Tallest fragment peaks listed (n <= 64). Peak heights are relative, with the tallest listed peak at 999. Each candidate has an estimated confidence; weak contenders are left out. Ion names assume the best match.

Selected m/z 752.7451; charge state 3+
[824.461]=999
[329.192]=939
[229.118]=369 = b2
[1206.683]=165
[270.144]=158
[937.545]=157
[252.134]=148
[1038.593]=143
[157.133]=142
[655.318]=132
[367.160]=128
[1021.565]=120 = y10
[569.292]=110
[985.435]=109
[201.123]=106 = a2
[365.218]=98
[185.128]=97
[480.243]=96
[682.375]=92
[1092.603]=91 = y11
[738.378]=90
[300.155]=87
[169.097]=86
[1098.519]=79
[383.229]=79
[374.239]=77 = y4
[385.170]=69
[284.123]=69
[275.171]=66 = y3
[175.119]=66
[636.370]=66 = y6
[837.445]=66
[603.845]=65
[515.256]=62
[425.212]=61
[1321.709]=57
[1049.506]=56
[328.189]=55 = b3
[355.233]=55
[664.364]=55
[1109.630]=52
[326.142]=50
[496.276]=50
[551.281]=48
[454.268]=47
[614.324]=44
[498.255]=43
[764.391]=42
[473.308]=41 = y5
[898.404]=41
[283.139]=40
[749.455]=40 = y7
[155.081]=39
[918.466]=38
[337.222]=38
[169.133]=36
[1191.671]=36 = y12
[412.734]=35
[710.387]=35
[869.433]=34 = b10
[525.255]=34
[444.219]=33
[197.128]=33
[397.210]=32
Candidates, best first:
  VEVPGGATTGPVVAGNTLYVVGAK (confidence 90%)
Formula: C101H166N26O32
Monoisotopic mass: 2255.2161 Da
Matched intensity: 16%
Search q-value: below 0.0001
Precursor neutral mass: 2255.213 Da
Residues the ladder does not order: V1-E2, P4-G10, P11-V12, G15-T17, G22-K24
Another precursor seems to contribute: AIDPATLPLVADPGR [z=2] - 175.119 (y1); 185.128 (b2); 300.155 (b3); 329.192 (y3); 397.210 (b4); 444.219 (y4); 515.256 (y5); 569.292 (b6); 614.324 (y6); 682.375 (b7); 824.461 (y8); 937.545 (y9); 1038.593 (y10); 1109.630 (y11); 1206.683 (y12); 1321.709 (y13)

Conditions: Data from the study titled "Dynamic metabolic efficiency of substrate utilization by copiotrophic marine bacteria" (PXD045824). Species listed for the study: Alteromonas macleodii and Ruegeria pomeroyi DSS-3. The peptides come from proteins digested with trypsin. Instrument | Orbitrap Fusion.